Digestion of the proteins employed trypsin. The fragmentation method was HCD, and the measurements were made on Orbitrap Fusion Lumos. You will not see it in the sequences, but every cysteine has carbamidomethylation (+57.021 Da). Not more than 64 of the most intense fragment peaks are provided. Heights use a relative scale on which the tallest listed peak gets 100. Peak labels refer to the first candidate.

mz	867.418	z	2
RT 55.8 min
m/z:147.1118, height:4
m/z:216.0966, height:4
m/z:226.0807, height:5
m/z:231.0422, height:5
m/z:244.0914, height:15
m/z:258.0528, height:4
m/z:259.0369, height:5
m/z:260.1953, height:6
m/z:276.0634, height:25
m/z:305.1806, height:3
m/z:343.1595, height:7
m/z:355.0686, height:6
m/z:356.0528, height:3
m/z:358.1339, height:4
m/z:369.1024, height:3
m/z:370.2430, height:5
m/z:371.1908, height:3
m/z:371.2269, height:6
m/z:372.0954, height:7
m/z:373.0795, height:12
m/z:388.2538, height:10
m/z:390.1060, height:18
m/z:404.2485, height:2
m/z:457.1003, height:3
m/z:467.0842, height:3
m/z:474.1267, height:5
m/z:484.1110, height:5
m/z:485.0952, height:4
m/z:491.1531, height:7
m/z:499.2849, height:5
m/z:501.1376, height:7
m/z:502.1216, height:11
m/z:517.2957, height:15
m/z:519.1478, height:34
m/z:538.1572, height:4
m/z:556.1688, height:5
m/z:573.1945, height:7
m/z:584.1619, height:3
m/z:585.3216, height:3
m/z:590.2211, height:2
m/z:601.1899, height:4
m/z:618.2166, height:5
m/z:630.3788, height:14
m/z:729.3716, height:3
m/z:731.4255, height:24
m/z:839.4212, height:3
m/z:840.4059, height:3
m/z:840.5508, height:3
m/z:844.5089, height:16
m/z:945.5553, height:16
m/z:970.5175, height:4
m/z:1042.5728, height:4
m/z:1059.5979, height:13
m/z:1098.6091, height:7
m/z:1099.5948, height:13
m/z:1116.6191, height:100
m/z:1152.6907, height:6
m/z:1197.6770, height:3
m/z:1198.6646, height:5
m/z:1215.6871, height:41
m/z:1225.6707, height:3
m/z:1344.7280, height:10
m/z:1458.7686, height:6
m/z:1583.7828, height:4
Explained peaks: y1 +K = 147.1118; y2 +L = 260.1953; y3 +Q = 388.2538; y4 +E = 517.2957; y5 +L = 630.3788; y6 +T = 731.4255; y7 +L = 844.5089; y8 +T = 945.5553; y9 +N = 1059.5979; y10 +G = 1116.6191; y11 +V = 1215.6871; y12 +E = 1344.7280; y13 +N = 1458.7686; b2 +CN[Deamidated] = 276.0634; b3 +N = 390.1060; b4 +E = 519.1478; b5 +V = 618.2166; y3-H2O = 370.2430; y3-NH3 = 371.2269; y4-H2O = 499.2849; y9-NH3 = 1042.5728; y10-H2O = 1098.6091; y10-NH3 = 1099.5948; y11-H2O = 1197.6770; y11-NH3 = 1198.6646; b2-H2O = 258.0528; b2-NH3 = 259.0369; b3-H2O = 372.0954; b3-NH3 = 373.0795; b4-H2O = 501.1376; b4-NH3 = 502.1216; b5-NH3 = 601.1899; a4 = 491.1531; a5 = 590.2211; internal-NT = 216.0966; internal-NE-H2O = 226.0807; internal-NE = 244.0914; internal-NEV = 343.1595; internal-LEQ = 371.1908
Putative IDs:
#1 CN[Deamidated]NEVGNTLTLEQLK, 99%
Modifications: deamidation on N2
Explained intensity: 84%
Bonds covered: 13 of 14
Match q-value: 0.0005
Order taken from the database: C1-N2